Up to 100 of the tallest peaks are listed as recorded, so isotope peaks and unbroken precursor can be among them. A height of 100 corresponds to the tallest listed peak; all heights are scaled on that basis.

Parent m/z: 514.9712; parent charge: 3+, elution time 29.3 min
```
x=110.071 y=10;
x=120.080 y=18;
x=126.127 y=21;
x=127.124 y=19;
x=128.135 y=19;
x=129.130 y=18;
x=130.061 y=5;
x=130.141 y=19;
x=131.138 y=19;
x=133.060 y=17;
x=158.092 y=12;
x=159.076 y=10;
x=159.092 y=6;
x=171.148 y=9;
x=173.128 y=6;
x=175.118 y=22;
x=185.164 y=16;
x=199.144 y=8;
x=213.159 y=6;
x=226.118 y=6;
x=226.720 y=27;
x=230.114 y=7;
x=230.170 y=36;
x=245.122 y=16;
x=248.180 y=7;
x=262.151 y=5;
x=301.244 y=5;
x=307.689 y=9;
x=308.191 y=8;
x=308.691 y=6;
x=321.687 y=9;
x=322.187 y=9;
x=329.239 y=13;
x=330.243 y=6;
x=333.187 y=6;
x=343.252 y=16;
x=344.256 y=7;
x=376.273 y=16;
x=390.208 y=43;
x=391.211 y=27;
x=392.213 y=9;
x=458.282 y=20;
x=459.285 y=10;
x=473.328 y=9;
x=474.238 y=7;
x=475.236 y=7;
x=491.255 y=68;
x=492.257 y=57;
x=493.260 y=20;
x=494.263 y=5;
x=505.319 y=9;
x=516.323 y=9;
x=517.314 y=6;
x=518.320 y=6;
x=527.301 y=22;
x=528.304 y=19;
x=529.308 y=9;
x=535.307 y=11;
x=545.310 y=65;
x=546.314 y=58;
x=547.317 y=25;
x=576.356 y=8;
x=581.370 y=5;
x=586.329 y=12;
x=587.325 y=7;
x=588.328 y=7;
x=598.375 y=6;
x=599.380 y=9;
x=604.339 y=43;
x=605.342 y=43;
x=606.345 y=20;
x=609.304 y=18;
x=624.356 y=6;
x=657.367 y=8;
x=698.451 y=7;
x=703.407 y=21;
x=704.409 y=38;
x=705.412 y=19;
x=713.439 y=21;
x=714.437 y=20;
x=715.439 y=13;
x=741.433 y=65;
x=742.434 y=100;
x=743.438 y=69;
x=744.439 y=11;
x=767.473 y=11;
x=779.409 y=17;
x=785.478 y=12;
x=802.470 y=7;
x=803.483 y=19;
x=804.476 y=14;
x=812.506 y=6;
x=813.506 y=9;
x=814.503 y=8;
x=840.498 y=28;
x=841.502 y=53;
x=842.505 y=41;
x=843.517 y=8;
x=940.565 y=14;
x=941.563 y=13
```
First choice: [TMT6plex]-VESPVVVITGASR
Chance of being right: 99%
Mods: a TMT 6/10/11-plex tag on the N-terminus
Precursor mass error: -4.0 ppm
Matched intensity: 38%
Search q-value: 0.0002
Measured neutral mass: 1541.892 Da
Peak labels:
m/z 175.118: y1
m/z 262.151: y2
m/z 333.187: y3
m/z 390.208: y4
m/z 491.255: y5
m/z 604.339: y6
m/z 703.407: y7
m/z 802.470: y8
m/z 329.239: b1
m/z 458.282: b2
m/z 545.310: b3
m/z 741.433: b5
m/z 840.498: b6
m/z 158.092: y1-NH3
m/z 245.122: y2-NH3
m/z 586.329: y6-H2O
m/z 527.301: b3-H2O
m/z 624.356: b4-H2O
m/z 301.244: a1
m/z 517.314: a3
m/z 713.439: a5
m/z 812.506: a6
m/z 230.114: int(TGA)
m/z 230.170: tag ion
m/z 126.127: reporter ion
m/z 127.124: reporter ion
m/z 128.135: reporter ion
m/z 129.130: reporter ion
m/z 130.141: reporter ion
m/z 131.138: reporter ion
m/z 330.243: b1 isotope
m/z 459.285: b2 isotope
m/z 587.325: y6-H2O isotope

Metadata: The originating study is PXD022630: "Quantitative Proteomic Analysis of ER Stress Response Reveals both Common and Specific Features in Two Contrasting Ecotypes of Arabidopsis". Species of origin: Arabidopsis thaliana. Sample conditions: material: whole seedlings. Enzyme used for proteolysis: trypsin. The peptide ions were fragmented by HCD; the mass spectrometer was Q Exactive.